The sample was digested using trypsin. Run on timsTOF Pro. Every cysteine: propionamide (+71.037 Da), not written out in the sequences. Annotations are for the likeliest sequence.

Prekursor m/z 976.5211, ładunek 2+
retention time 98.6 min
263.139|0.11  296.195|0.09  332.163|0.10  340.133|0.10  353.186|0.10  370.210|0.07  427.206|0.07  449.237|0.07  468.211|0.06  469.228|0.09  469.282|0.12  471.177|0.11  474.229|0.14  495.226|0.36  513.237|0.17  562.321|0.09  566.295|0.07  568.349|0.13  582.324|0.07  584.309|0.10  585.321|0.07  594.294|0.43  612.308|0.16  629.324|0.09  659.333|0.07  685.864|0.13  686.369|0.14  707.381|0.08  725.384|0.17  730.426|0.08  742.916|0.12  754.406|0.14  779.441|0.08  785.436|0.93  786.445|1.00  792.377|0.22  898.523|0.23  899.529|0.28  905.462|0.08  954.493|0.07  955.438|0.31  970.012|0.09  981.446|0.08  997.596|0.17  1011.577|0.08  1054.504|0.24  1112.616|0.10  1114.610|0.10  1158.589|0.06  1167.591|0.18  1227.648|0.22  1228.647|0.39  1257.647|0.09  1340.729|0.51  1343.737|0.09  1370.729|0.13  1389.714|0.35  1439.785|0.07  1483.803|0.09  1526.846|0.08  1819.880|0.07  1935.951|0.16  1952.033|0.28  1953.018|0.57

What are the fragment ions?
ion	m/z
y7	785.436
y8 +I	898.523
y9 +V	997.596
y10 +D	1112.616
y11 +D	1227.648
y12 +L	1340.729
y13 +V	1439.785
y14 +S	1526.846
b2 +YV	263.139
b4 +YS	513.237
b5 +V	612.308
b6 +L	725.384
b8 +DD	955.438
b9 +V	1054.504
b10 +I	1167.591
b4-H2O	495.226
b5-H2O	594.294
b6-H2O	707.381
a5	584.309
parent	1952.033
internal VYSV	449.237
internal IPEE	469.228

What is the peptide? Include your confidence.
YVYSVLDDVIPEEILGK, probability 99%

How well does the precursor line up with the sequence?
The m/z should be 976.5168 in theory, so the error is +4.4 ppm.

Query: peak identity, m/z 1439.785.
At m/z 1439.785 the ion is y13, which denotes the last 13 residues (VLDDVIPEEILGK), charge 1+.